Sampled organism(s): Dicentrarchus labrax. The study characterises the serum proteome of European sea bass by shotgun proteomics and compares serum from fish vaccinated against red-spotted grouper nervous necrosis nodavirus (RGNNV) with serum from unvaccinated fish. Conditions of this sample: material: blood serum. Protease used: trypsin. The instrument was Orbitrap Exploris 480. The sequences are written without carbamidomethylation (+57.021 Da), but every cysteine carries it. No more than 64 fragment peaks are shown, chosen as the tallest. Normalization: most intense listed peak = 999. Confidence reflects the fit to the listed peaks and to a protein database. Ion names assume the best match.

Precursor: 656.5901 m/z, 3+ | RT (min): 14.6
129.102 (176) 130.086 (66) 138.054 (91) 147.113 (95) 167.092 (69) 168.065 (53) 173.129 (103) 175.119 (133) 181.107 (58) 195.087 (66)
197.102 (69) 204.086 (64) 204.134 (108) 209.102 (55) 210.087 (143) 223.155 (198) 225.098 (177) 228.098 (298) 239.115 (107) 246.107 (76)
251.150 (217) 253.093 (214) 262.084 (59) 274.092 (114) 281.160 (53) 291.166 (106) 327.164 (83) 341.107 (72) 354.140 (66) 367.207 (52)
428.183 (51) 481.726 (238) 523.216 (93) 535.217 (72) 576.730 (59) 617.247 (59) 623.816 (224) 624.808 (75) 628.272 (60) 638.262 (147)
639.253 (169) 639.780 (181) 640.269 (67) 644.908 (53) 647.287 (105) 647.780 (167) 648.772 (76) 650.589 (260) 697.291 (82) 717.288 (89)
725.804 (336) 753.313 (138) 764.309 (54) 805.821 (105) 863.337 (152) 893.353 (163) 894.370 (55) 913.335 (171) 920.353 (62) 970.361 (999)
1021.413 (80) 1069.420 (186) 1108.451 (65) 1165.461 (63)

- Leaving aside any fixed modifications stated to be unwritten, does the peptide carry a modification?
  No, none to report.

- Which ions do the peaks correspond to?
  y1 at 175.119; b2-H2O at 225.098; b3-NH3 at 341.107; y7++ at 481.726; y10++ at 639.780; p-H2O+++ at 650.589; y11++ at 697.291; y12-NH3++ at 717.288; y12++ at 725.804; y13++ at 805.821; y14++ at 863.337; y15++ at 920.353

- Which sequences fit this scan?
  {"QNDCGDNSDERNCVER": "99%"}

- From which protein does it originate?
  Complement component 6, duplicate 2 (LOC127370008, A0A8C4NZE6), residues 257 to 272.

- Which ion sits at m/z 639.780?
  Identity of m/z 639.780: y10++ - the last 10 residues (NSDERNCVER), charge 2+.

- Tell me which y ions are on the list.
  y1, y7, y10, y11, y12, y13, y14 and y15.

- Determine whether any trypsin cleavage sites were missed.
  Cleavage did not occur after R11; the total is 1.